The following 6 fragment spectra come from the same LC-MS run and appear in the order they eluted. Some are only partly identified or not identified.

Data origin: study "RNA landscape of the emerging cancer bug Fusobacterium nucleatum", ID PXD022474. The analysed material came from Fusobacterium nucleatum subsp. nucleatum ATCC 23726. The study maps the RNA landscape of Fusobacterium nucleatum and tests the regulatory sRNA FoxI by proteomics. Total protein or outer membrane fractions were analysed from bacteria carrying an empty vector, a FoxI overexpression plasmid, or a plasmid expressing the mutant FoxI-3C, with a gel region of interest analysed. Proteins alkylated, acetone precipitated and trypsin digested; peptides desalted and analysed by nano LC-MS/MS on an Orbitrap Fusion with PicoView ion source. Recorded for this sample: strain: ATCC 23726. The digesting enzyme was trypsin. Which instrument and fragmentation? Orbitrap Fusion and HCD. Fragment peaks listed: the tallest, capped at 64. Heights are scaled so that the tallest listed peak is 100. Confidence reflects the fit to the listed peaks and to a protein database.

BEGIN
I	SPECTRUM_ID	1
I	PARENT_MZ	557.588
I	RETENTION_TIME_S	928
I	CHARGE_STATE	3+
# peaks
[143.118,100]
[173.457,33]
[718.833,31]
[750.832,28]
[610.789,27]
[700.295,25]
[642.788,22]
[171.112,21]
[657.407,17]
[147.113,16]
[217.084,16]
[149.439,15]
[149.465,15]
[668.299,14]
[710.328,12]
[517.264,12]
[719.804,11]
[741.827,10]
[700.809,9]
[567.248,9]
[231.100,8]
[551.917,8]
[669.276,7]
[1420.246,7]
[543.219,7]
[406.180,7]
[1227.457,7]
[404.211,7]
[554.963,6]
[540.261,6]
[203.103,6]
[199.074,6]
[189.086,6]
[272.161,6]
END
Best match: GLTDAQM[Dioxidation]DDRM[Oxidation]NKK
Probability: 0.40
Precursor neutral mass: 1669.742 Da
Marked peaks: 143.118 is a2, 147.113 is y1, 171.112 is b2, 189.086 is internal TD-CO, 217.084 is internal TD, 272.161 is b3, 404.211 is y6²⁺, 551.917 is precursor-NH3³⁺, 610.789 is y10-CH4SO²⁺, 642.788 is y10²⁺, 668.299 is y11-CH4SO²⁺, 700.295 is y11²⁺, 741.827 is y12-H2O²⁺, 750.832 is y12²⁺

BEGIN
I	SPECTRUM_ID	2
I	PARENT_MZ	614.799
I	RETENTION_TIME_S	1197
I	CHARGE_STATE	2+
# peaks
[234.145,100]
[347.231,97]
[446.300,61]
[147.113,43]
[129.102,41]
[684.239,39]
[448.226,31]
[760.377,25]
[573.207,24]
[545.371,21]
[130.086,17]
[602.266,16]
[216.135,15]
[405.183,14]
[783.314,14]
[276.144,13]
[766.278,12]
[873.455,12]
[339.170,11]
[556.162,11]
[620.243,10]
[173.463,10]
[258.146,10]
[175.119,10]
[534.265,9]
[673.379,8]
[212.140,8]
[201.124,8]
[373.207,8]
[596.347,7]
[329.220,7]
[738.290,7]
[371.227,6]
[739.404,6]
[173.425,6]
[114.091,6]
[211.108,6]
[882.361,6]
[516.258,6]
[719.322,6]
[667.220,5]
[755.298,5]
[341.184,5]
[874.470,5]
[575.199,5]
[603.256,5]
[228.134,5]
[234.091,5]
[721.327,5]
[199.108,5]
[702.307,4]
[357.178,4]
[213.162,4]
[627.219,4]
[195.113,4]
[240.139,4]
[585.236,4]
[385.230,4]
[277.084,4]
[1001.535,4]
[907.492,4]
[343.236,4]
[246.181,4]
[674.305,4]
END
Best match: KM[Oxidation]EC[Trioxidation]QVVLSK
Probability: 0.85
Modifications: oxidation on M2 and trioxidation on C4 | Chemical formula: C49H89N13O19S2 | Explained intensity: 63% | Precursor neutral mass: 1227.583 Da
Marked peaks: 129.102 is y1-H2O, 130.086 is y1-NH3, 147.113 is y1, 201.124 is internal LS, 212.140 is b2-CH4SO, 213.162 is internal VL, 216.135 is y2-H2O, 228.134 is internal QV, 234.145 is y2, 276.144 is b2, 329.220 is y3-H2O, 341.184 is b3-CH4SO, 347.231 is y3, 405.183 is b3, 446.300 is y4, 545.371 is y5, 620.243 is b5-CH4SO, 667.220 is b5-NH3, 684.239 is b5, 766.278 is b6-NH3, 783.314 is b6, 882.361 is b7

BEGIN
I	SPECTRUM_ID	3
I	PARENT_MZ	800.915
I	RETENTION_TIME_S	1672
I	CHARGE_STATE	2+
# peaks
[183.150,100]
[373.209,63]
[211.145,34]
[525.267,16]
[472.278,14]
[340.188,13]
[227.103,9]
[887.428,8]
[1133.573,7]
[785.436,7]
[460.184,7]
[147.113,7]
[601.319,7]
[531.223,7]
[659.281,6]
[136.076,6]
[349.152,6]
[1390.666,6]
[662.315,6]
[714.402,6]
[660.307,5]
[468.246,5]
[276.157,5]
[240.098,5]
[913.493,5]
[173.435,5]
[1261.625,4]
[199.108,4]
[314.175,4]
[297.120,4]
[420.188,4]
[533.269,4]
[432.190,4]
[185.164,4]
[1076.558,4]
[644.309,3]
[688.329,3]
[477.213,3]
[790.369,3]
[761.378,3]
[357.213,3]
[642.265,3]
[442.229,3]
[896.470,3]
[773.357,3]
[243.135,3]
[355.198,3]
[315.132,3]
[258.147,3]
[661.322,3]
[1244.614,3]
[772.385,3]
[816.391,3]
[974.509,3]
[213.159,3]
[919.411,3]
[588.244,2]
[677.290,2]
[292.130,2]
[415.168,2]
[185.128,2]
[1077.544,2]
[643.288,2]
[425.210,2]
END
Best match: [Delta:H(2)C(2)]-AIEQGYQALEVPEK
Probability: 0.90
Modifications: an acetaldehyde adduct on the N-terminus | Explained intensity: 79% | Precursor neutral mass: 1599.815 Da
Marked peaks: 136.076 is imm(Y), 147.113 is y1, 183.150 is a2, 185.128 is internal AL, 199.108 is internal PE-CO, 211.145 is b2, 227.103 is internal PE, 243.135 is internal IE, 258.147 is y2-H2O, 276.157 is y2, 292.130 is internal YQ, 297.120 is internal EQG-H2O, 315.132 is internal EQG, 340.188 is b3, 349.152 is internal QGY, 355.198 is y3-H2O, 373.209 is y3, 420.188 is internal GYQA, 442.229 is internal QALE, 468.246 is b4, 472.278 is y4, 477.213 is internal QGYQ, 525.267 is b5, 601.319 is y5, 688.329 is b6, 714.402 is y6, 785.436 is y7, 816.391 is b7, 887.428 is b8, 896.470 is y8-NH3, 913.493 is y8, 1076.558 is y9, 1133.573 is y10, 1244.614 is y11-NH3, 1261.625 is y11, 1390.666 is y12

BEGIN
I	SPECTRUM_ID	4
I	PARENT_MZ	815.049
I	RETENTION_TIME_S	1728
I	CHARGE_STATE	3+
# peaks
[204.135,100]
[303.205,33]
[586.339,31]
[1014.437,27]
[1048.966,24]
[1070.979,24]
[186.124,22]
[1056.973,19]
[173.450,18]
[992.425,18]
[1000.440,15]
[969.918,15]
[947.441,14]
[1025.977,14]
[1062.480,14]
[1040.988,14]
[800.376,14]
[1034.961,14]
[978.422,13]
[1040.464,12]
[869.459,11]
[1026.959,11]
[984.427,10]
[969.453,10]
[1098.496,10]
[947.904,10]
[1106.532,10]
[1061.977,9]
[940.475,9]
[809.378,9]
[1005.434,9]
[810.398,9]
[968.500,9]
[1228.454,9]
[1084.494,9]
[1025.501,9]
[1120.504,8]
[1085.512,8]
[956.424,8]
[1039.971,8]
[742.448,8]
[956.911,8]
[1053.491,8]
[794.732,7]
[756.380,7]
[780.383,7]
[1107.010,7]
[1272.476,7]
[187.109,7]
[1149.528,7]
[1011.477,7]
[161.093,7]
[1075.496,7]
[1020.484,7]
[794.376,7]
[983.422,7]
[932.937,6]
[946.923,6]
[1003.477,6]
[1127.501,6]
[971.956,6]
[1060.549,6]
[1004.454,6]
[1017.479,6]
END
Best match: TSNTC[Carbamidomethyl]DVVLEDC[Carbamidomethyl]RIPASALVGK + a calcium ion in place of two protons (+37.947 Da) (site open)
Probability: 0.40
Precursor neutral mass: 2442.125 Da
Marked peaks: 161.093 is a2, 186.124 is y2-H2O, 187.109 is y2-NH3, 204.135 is y2, 303.205 is y3, 586.339 is y11²⁺, 742.448 is y8, 809.378 is precursor-NH3³⁺, 940.475 is y17²⁺, 969.918 is b17-H2O²⁺, 1005.434 is b18-H2O²⁺, 1011.477 is y18-H2O²⁺, 1014.437 is b18²⁺, 1020.484 is y18²⁺, 1061.977 is b19-H2O²⁺, 1062.480 is y19-NH3²⁺, 1070.979 is b19²⁺, 1120.504 is b20²⁺, 1272.476 is b11

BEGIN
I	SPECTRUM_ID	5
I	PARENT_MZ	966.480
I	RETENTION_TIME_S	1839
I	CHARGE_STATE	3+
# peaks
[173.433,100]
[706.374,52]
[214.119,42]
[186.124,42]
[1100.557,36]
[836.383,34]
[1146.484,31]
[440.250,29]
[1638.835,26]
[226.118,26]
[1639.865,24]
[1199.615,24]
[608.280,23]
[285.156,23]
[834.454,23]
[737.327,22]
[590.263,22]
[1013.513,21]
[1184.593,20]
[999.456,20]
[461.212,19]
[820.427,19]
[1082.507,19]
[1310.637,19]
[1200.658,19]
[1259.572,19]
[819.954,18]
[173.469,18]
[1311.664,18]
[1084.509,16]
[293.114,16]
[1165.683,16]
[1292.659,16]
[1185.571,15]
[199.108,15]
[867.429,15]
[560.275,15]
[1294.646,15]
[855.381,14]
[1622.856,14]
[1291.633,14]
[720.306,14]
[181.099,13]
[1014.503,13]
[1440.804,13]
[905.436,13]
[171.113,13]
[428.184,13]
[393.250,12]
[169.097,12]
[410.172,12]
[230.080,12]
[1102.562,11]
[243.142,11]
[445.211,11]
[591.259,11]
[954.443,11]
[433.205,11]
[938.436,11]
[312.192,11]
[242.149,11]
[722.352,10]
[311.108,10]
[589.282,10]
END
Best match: no peptide assigned
Precursor neutral mass: 2896.418 Da

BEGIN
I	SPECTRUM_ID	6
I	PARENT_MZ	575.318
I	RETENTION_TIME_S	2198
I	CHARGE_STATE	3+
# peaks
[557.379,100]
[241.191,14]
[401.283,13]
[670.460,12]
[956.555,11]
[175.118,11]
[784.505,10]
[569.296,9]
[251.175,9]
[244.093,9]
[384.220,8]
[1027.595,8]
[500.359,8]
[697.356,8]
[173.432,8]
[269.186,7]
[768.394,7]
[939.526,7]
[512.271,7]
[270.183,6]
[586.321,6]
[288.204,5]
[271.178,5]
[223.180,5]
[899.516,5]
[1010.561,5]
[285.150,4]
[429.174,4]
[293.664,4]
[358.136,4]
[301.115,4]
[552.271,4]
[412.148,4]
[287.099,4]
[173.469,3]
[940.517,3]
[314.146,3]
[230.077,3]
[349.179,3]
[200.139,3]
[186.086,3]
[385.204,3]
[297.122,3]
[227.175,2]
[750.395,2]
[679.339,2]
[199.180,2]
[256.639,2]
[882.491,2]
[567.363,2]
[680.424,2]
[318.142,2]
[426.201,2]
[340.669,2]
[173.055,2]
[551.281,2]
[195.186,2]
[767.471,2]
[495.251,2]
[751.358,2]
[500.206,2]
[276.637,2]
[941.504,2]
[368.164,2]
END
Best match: [Acetyl]-LLDQGQAGDNIGVLLR
Probability: 0.70
Precursor neutral mass: 1722.932 Da
Marked peaks: 173.055 is internal GD, 175.118 is y1, 186.086 is internal QG, 199.180 is internal LL-CO, 227.175 is internal LL, 230.077 is internal DN, 241.191 is a2, 244.093 is internal DQ, 251.175 is b2-H2O, 269.186 is b2, 270.183 is internal IGV, 271.178 is y2-NH3, 287.099 is internal GDN, 288.204 is y2, 301.115 is internal DQG, 314.146 is internal QGQ, 358.136 is internal AGDN, 384.220 is b3, 401.283 is y3, 429.174 is internal DQGQ, 495.251 is b4-NH3, 500.359 is y4, 512.271 is b4, 551.281 is b5-H2O, 552.271 is b5-NH3, 557.379 is y5, 569.296 is b5, 670.460 is y6, 679.339 is b6-H2O, 697.356 is b6, 751.358 is b7-NH3, 767.471 is y7-NH3, 768.394 is b7, 784.505 is y7, 882.491 is y8-NH3, 899.516 is y8, 939.526 is y9-NH3, 956.555 is y9, 1010.561 is y10-NH3, 1027.595 is y10